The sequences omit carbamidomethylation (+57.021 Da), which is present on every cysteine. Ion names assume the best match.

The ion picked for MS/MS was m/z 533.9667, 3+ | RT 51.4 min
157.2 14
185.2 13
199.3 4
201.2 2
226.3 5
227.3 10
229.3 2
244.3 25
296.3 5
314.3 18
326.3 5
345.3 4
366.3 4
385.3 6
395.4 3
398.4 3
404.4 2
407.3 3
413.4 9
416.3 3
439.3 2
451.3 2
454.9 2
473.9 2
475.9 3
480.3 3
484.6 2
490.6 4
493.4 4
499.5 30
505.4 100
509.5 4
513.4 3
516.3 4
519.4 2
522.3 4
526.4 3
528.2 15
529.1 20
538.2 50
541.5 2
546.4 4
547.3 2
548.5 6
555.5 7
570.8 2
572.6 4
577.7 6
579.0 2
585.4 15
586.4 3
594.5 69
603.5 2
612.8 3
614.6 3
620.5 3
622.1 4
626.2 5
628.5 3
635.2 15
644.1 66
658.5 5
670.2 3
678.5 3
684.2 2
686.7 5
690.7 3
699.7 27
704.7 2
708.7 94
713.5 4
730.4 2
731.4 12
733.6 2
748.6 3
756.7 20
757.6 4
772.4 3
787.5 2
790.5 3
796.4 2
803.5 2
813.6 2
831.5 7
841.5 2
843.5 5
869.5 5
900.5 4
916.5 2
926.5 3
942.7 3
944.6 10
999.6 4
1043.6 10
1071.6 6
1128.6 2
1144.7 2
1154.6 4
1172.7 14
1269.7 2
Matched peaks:
244.3 y2 +PK
345.3 y3 +T
416.3 y4 +A
733.6 y7 +FGI
790.5 y8 +G
473.9 y9++ +R
538.2 y11++ +GA
594.5 y12++ +L
644.1 y13++ +V
708.7 y14++ +E
505.4 y15+++ +P
185.2 b2 +SP
314.3 b3 +E
413.4 b4 +V
526.4 b5 +L
628.5 b13++
226.3 y2-H2O
227.3 y2-NH3
398.4 y4-H2O
529.1 y11-H2O++
585.4 y12-H2O++
635.2 y13-H2O++
699.7 y14-H2O++
296.3 b3-H2O
157.2 a2
Top hit: SPEVLGARGFGIATPK
Reliability: confident
Modifications: none
Chemical formula: C72H118N20O21
Explained intensity: 63%
Backbone bonds with an ion: 11 of 15
Source protein: Glutamate receptor (LOC110088229, A0A6J0V3G7)
Measured neutral mass: 1598.878 Da

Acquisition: The sample was prepared from Pogona vitticeps. The digesting enzyme was trypsin. The peptides were measured on Orbitrap Fusion Lumos. Fragment tolerance: 0.5 m/z.